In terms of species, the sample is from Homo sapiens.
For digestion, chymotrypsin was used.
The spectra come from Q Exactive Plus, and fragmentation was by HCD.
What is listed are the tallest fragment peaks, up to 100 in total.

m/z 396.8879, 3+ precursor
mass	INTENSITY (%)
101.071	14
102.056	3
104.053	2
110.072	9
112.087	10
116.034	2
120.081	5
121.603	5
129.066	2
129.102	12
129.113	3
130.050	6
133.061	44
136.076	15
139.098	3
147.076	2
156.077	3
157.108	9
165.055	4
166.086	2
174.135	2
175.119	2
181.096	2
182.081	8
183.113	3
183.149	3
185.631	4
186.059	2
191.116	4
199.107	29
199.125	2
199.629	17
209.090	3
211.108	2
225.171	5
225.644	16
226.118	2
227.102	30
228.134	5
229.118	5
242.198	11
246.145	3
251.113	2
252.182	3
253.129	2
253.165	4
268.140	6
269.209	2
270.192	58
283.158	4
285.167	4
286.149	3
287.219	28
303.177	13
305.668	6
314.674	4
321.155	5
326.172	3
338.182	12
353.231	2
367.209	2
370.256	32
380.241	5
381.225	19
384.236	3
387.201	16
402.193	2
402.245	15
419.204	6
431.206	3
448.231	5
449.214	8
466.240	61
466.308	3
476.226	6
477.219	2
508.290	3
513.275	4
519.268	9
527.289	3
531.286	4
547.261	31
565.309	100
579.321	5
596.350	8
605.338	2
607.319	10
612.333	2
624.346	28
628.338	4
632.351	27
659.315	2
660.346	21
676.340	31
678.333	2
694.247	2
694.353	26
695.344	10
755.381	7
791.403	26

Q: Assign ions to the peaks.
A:
y(1) +Y	182.081
y(2) +R	338.182
y(3) +Q	466.240
y(4) +V	565.309
y(4)++	283.158
y(5) +E	694.353
y(6) +P	791.403
b(2) +RL	270.192
b(3)++ +Q	199.629
b(5) +PE	624.346
y(2)-NH3	321.155
y(3)-H2O	448.231
y(3)-NH3	449.214
y(5)-H2O	676.340
y(6)-H2O++	387.201
b(2)-H2O	252.182
b(2)-NH3	253.165
b(3)-H2O	380.241
b(3)-NH3	381.225
b(3)-NH3++	191.116
b(5)-NH3	607.319
a(1)	129.113
a(2)	242.198
a(3)	370.256
a(5)	596.350
internal PE-CO	199.107
internal PE-H2O	209.090
internal EV-H2O	211.108
internal QP	226.118
internal PE	227.102
internal VQ	228.134
internal EV	229.118
internal QR	285.167
internal PEV	326.172
internal VQR	384.236
internal EVQR	513.275
Q immonium	101.071
E immonium	102.056
R-NH3 immonium	112.087
Y immonium	136.076

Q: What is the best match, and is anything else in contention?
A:
1. RLQPEVQRY (near certain, 99%)